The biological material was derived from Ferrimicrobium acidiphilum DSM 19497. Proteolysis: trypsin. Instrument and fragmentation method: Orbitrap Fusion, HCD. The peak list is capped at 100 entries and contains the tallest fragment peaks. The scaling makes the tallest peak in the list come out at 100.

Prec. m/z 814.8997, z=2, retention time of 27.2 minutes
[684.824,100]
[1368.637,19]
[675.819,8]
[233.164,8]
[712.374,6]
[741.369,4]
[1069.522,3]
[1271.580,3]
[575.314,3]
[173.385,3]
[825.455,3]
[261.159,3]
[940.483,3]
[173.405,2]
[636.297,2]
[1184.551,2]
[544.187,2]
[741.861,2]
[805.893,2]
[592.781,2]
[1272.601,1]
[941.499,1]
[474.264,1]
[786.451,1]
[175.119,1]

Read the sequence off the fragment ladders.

Precursor record: m/z 814.8997 | charge 2+ | neutral mass 1627.785 Da.

y ions read from the C-terminal end; the starting point is water plus a proton (19.018):
y1 175.119: +156.101 = R
y(n) 474.264: +299.145 = a gap that could be L/I + W
y(n) 575.314: +101.050 = T
y(n) 712.374: +137.060 = H
y(n) 825.455: +113.081 = L/I
y(n) 940.483: +115.028 = D
y(n) 1069.522: +129.039 = E
y(n) 1184.551: +115.029 = D
y(n) 1271.580: +87.029 = S
y(n) 1368.637: +97.057 = P
Delta mass, final y ion to intact peptide (MH+): 260.16 = a gap that could be F + L/I

So far the sequence reads [gap 260.16]PSDEDLHT[gap 299.145]R, with masses in place of the unread parts. Mass does not tell L from I, so L stands for either.

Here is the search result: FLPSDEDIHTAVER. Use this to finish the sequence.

FL weighs 260.152, for the gap of 260.16.
AVE weighs 299.148, for the gap of 299.145.
Peptide mass: 1627.784 Da (calculated).

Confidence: high, 99%
Fragment ions:
  684.824 y(12)^2
  1368.637 y(12)
  675.819 y(12)-H2O^2
  233.164 a(2)
  712.374 y(6)
  741.369 y(13)^2
  1069.522 y(9)
  1271.580 y(11)
  575.314 y(5)
  825.455 y(7)
  261.159 b(2)
  940.483 y(8)
  636.297 y(11)^2
  1184.551 y(10)
  544.187 internal PSDED
  805.893 precursor-H2O^2
  592.781 y(10)^2
  474.264 y(4)
  175.119 y(1)